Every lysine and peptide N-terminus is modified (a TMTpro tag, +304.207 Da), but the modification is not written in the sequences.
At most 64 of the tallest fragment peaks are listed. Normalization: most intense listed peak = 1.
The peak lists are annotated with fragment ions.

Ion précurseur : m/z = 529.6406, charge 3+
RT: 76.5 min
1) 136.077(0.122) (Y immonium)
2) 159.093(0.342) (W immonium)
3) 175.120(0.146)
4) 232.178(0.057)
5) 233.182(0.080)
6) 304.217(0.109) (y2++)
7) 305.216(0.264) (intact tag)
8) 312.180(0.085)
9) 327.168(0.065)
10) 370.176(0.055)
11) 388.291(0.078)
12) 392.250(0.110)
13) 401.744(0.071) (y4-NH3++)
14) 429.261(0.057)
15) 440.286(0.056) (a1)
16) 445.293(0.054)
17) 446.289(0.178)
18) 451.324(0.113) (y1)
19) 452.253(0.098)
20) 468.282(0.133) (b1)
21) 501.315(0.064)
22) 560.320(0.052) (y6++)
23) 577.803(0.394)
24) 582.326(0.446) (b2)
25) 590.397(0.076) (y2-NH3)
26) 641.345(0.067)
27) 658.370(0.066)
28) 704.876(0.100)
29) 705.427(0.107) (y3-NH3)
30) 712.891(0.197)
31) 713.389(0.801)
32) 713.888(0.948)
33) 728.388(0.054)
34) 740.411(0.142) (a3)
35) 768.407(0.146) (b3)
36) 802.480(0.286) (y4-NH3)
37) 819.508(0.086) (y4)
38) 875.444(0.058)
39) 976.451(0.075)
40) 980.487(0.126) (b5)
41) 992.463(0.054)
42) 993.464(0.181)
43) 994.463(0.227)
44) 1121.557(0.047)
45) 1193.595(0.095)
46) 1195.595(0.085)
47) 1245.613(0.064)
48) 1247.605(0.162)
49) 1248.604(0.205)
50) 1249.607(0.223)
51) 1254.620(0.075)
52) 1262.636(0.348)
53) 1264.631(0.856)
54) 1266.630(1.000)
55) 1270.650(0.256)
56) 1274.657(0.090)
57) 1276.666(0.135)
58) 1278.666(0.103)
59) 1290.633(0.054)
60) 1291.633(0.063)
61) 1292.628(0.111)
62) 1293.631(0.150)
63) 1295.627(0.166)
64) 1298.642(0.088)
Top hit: YNWPDRK
Assignment confidence: high
Modifications: only the fixed ones | Monoisotopic mass: 1585.8862 Da | Intensity explained: 23% | Cleavages seen: 5 of 6 | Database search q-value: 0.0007 | Precursor neutral mass: 1585.900 Da | Stretches of unproven order: P4-D5

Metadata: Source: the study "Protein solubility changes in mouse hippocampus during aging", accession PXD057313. The sample comes from Mus musculus. Recorded for this sample: run type: fraction series; material: hippocampus; fraction: 7. The peptides result from digestion with trypsin. The peptide ions were fragmented by HCD; the mass spectrometer was Orbitrap Exploris 480.